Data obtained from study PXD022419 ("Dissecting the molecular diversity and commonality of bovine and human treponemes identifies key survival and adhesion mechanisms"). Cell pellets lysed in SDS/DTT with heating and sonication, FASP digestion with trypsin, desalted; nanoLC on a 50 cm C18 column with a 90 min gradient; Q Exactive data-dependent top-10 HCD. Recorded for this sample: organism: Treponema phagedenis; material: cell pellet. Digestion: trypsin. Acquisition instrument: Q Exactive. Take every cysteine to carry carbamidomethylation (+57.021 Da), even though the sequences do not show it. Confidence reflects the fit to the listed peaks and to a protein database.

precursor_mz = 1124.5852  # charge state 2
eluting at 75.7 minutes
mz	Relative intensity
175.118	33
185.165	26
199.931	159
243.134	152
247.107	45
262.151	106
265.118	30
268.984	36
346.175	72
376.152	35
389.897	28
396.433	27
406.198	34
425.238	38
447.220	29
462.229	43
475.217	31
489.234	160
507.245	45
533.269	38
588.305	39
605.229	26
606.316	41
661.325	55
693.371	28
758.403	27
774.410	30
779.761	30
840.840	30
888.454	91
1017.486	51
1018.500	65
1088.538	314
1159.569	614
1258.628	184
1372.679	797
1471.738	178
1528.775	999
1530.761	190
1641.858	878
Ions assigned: 175.12 -> y1 +R, 262.15 -> y2 +S, 462.23 -> y4 +AE, 533.27 -> y5 +A, 661.33 -> y6 +Q, 774.41 -> y7 +L, 888.45 -> y8 +N, 1017.49 -> y9 +E, 1088.54 -> y10 +A, 1159.57 -> y11 +A, 1258.63 -> y12 +V, 1372.68 -> y13 +N, 1471.74 -> y14 +V, 1528.78 -> y15 +G, 1641.86 -> y16 +I, 243.13 -> b2 +LE, 406.20 -> b3 +Y, 507.25 -> b4 +T, 606.32 -> b5 +V, 489.23 -> b4-H2O, 588.31 -> b5-H2O, 758.40 -> b7-H2O, 247.11 -> YT-H2O internal, 265.12 -> YT internal
Suggested sequence: LEYTVIGVNVAAENLQAAESR picked at isotope +1
Est. probability: 0.90
Mods: none
Molecular formula: C97H159N27O34
Explained intensity: 85%
Backbone bonds with an ion: 18 of 20
Measured neutral mass: 2247.156 Da (M+1 peak)
Order not shown by the fragments: L1-E2, A18-E19